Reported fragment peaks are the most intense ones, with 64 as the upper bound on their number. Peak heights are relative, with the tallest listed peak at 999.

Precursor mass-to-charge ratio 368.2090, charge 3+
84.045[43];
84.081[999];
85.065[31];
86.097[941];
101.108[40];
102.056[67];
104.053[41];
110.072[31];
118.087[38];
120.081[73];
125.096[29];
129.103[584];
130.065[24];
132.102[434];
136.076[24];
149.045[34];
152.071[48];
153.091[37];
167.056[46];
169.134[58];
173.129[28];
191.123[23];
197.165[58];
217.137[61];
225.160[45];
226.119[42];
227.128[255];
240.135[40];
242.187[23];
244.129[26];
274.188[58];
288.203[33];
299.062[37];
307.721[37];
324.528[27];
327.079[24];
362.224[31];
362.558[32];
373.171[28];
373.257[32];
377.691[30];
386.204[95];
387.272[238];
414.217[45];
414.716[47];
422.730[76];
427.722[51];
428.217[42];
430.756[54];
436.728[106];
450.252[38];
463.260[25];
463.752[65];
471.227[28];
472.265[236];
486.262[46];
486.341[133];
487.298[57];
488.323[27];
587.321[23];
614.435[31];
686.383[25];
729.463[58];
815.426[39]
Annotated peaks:
132.102  y1 +L
488.323  y4 +RTV
373.171  b3 +KED
386.204  b6^2 +ELR
436.728  b7^2 +T
486.262  b8^2 +V
240.135  b2-H2O
377.691  b6-NH3^2
427.722  b7-H2O^2
428.217  b7-NH3^2
101.108  a1
84.045  immonium E-H2O
84.081  immonium K-NH3
86.097  immonium L/I
102.056  immonium E
Call: KEDELRTVL - 99%
Modifications: none | Chemical formula: C47H83N13O17 | Share of listed intensity explained: 48% | Backbone bonds with an ion: 5 of 8 | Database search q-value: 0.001 | Protein match: NAD kinase 2, mitochondrial (NADK2, Q4G0N4) | Residues: 431-439 | Protein's organism: Homo sapiens | Observed mass: 1101.605 Da | Order not fixed by the main ion series: K1-D3, E4-L5
Further peaks fit a co-eluting peptide: KLMDKVVRL (3+, m/z 367.90): b2 242.187, y2 288.203, y3 387.272, y4 486.341, y5 614.435, y6 729.463

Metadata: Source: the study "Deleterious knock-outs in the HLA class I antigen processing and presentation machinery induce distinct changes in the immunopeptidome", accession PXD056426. Sampled organism(s): Homo sapiens. The study examines how knocking out single genes of the HLA class I antigen processing and presentation machinery (B2M, TAP1, TAP2, TAPBP, IRF2, PDIA3, ERAP1, GANAB, SPPL3, CANX, CALR) in isogenic HAP1 cells changes the presented immunopeptidome compared with wild type cells. Three biological replicates per clone were immunoprecipitated for HLA-I peptides and measured by DDA and DIA, alongside shotgun proteomics. Experimental condition: strain: HAP1; material: cultured cells; extract: HLA class I immunopeptides (W6/32 immunoprecipitation). The peptides under study were measured in the absence of a protease digestion step. Fragment spectra were generated by HCD and measured on Q Exactive HF.